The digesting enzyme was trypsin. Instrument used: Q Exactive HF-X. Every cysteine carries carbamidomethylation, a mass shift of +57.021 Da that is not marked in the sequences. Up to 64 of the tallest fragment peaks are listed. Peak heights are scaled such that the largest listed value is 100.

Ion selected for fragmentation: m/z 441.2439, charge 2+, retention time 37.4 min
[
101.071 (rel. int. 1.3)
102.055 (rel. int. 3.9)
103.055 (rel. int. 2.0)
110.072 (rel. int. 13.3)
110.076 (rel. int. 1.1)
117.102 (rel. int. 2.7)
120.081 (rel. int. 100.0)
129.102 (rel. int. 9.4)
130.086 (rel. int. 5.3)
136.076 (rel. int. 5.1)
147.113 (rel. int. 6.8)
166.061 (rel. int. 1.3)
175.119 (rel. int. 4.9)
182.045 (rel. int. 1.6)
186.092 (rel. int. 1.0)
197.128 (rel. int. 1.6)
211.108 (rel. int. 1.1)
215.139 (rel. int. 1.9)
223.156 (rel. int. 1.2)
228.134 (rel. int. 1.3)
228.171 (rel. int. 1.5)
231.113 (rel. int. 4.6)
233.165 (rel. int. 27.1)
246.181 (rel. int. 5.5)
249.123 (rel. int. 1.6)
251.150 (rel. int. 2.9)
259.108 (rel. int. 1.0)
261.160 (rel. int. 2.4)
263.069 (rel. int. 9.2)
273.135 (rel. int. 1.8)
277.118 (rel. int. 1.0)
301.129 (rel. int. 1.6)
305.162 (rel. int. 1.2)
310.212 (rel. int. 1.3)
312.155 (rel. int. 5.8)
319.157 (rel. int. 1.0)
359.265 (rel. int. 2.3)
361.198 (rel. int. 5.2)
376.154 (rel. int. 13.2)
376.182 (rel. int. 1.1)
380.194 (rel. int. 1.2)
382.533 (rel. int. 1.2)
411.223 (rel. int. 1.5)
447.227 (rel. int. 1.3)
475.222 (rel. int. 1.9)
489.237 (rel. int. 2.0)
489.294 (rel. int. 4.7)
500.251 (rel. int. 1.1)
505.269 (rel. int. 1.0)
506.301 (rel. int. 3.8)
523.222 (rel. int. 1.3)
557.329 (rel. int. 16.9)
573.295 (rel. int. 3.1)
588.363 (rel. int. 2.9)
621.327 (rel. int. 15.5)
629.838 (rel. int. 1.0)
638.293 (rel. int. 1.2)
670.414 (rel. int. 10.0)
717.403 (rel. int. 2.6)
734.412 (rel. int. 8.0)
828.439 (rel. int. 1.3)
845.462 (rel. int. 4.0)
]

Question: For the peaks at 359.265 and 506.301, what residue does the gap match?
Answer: Measured gap 147.036 versus residue mass 147.035: a match to methionine (M) with oxidation.

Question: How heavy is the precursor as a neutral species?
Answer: Evaluating 2 × (m/z − 1.00728) gives 880.473 Da.

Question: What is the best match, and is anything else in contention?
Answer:
  FLDM[Oxidation]LVK (99%)

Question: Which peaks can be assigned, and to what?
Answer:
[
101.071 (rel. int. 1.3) [?]
102.055 (rel. int. 3.9) [?]
103.055 (rel. int. 2.0) [?]
110.072 (rel. int. 13.3) [?]
110.076 (rel. int. 1.1) [?]
117.102 (rel. int. 2.7) [?]
120.081 (rel. int. 100.0) [imm F]
129.102 (rel. int. 9.4) [y1-H2O]
130.086 (rel. int. 5.3) [y1-NH3]
136.076 (rel. int. 5.1) [?]
147.113 (rel. int. 6.8) [y1]
166.061 (rel. int. 1.3) [?]
175.119 (rel. int. 4.9) [?]
182.045 (rel. int. 1.6) [?]
186.092 (rel. int. 1.0) [?]
197.128 (rel. int. 1.6) [?]
211.108 (rel. int. 1.1) [?]
215.139 (rel. int. 1.9) [?]
223.156 (rel. int. 1.2) [?]
228.134 (rel. int. 1.3) [?]
228.171 (rel. int. 1.5) [y2-H2O]
231.113 (rel. int. 4.6) [?]
233.165 (rel. int. 27.1) [a2]
246.181 (rel. int. 5.5) [y2]
249.123 (rel. int. 1.6) [?]
251.150 (rel. int. 2.9) [?]
259.108 (rel. int. 1.0) [?]
261.160 (rel. int. 2.4) [b2]
263.069 (rel. int. 9.2) [DM[Oxidation] internal]
273.135 (rel. int. 1.8) [?]
277.118 (rel. int. 1.0) [?]
301.129 (rel. int. 1.6) [?]
305.162 (rel. int. 1.2) [?]
310.212 (rel. int. 1.3) [?]
312.155 (rel. int. 5.8) [?]
319.157 (rel. int. 1.0) [?]
359.265 (rel. int. 2.3) [y3]
361.198 (rel. int. 5.2) [?]
376.154 (rel. int. 13.2) [LDM[Oxidation] internal]
376.182 (rel. int. 1.1) [?]
380.194 (rel. int. 1.2) [?]
382.533 (rel. int. 1.2) [?]
411.223 (rel. int. 1.5) [?]
447.227 (rel. int. 1.3) [?]
475.222 (rel. int. 1.9) [DM[Oxidation]LV internal]
489.237 (rel. int. 2.0) [LDM[Oxidation]L internal]
489.294 (rel. int. 4.7) [?]
500.251 (rel. int. 1.1) [?]
505.269 (rel. int. 1.0) [?]
506.301 (rel. int. 3.8) [y4]
523.222 (rel. int. 1.3) [b4]
557.329 (rel. int. 16.9) [y5-CH4SO]
573.295 (rel. int. 3.1) [?]
588.363 (rel. int. 2.9) [?]
621.327 (rel. int. 15.5) [y5]
629.838 (rel. int. 1.0) [?]
638.293 (rel. int. 1.2) [?]
670.414 (rel. int. 10.0) [y6-CH4SO]
717.403 (rel. int. 2.6) [?]
734.412 (rel. int. 8.0) [y6]
828.439 (rel. int. 1.3) [?]
845.462 (rel. int. 4.0) [?]
]
Looks chimeric with: VQFELHYQEVKWR [z=4] - y1 175.119, b2 228.134, y2 361.198, y3 489.294, y4 588.363, y5 717.403, y6 845.462